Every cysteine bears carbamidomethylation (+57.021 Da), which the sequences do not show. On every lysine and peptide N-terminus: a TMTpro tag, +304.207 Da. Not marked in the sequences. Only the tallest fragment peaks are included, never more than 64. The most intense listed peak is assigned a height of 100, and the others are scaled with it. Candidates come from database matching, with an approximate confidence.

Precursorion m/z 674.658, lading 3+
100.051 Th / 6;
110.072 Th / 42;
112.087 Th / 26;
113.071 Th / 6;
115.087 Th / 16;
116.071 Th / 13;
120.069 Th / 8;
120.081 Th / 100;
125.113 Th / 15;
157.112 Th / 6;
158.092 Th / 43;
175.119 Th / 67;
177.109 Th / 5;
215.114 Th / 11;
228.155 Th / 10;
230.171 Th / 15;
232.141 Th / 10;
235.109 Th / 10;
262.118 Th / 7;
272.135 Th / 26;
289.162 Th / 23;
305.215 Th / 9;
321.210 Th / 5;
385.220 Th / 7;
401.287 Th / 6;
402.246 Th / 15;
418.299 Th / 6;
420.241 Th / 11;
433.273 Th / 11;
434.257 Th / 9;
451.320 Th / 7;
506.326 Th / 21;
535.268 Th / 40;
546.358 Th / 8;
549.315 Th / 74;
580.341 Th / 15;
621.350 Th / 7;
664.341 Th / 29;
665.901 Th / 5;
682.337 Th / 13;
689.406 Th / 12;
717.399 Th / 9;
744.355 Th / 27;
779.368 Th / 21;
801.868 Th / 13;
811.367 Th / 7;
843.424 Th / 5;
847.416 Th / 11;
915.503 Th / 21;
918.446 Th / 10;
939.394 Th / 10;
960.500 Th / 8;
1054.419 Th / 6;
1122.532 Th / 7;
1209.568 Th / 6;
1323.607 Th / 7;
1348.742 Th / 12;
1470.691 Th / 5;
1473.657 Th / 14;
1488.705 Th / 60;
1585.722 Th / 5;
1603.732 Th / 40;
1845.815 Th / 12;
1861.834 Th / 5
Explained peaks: 112.09 imm(R-NH3), 120.08 imm(F), 158.09 y1-NH3, 175.12 y1, 215.11 y2-NH3, 232.14 y2, 262.12 int FN, 272.14 y3-NH3, 289.16 y3, 305.22 tag ion, 385.22 y4-NH3, 402.25 y4, 420.24 b1, 535.27 b2, 549.32 y5, 664.34 y6, 682.34 b3, 744.36 y13 2+, 779.37 y7, 801.87 y14 2+, 918.45 y8-NH3, 1122.53 y10-NH3, 1209.57 y11-NH3, 1323.61 y12-NH3, 1473.66 b10
Candidate: DDFNSGFRDDFLGGR [0.99]
Matched intensity: 56%
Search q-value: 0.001
Source protein: Eukaryotic translation initiation factor 4H (EIF4H, Q15056)
Residues: 152-166
Taxon: Homo sapiens
Precursor neutral mass: 2020.952 Da
Stretches of unproven order: N4-R8

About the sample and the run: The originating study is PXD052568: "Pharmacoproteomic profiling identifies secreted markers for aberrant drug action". The sample material stems from Homo sapiens. The study profiled the effects of 46 drugs and 8 tool compounds with different levels of liver-injury concern on the secretome of HepaRG hepatocyte-like cells, using TMT-based proteomics. Intracellular thermal proteome profiling was used to link dysregulated mechanisms to extracellular markers. Experimental condition: strain: HepaRG. Digested with trypsin.